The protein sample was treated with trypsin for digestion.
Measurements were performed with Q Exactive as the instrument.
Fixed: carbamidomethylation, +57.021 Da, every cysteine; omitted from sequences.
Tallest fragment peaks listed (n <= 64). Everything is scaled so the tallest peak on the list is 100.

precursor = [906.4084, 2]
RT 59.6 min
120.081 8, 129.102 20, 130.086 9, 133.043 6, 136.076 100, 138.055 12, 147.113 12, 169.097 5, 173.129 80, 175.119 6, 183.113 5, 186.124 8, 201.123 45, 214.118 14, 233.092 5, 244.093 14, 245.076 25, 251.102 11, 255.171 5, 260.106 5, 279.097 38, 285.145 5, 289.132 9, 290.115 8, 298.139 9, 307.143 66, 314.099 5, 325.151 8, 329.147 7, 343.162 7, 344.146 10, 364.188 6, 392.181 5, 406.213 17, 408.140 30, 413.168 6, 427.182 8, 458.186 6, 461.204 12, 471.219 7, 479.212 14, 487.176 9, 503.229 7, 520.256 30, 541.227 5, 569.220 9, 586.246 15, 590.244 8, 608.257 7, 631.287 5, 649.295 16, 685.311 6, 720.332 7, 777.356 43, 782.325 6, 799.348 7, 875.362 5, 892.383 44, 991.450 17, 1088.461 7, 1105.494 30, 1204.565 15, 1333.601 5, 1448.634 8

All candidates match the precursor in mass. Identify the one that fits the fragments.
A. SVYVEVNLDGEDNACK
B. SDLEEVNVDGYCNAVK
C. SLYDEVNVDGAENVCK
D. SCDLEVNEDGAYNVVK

It's C: SLYDEVNVDGAENVCK. b and y ions with a match: 2 for A, 1 for B, 17 for C and 1 for D.

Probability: 0.99
Fragment assignments:
- y1-H2O, 129.102
- y1-NH3, 130.086
- C(cam) immonium, 133.043
- Y immonium, 136.076
- y1, 147.113
- a2, 173.129
- b2-H2O, 183.113
- VN-CO internal, 186.124
- b2, 201.123
- VN internal, 214.118
- EN internal, 244.093
- DE internal, 245.076
- YD-CO internal, 251.102
- VC internal, 260.106
- YD internal, 279.097
- y2-H2O, 289.132
- y2-NH3, 290.115
- y2, 307.143
- EVN-H2O internal, 325.151
- NVD internal, 329.147
- EVN internal, 343.162
- DEV internal, 344.146
- b3, 364.188
- LYD internal, 392.181
- y3, 406.213
- YDE internal, 408.140
- DEVN internal, 458.186
- b4-H2O, 461.204
- b4, 479.212
- y4-NH3, 503.229
- y4, 520.256
- b5-H2O, 590.244
- b5, 608.257
- y5-H2O, 631.287
- y5, 649.295
- y6, 720.332
- y7, 777.356
- y8-NH3, 875.362
- y8, 892.383
- y9, 991.450
- y10-NH3, 1088.461
- y10, 1105.494
- y11, 1204.565
- y12, 1333.601
- y13, 1448.634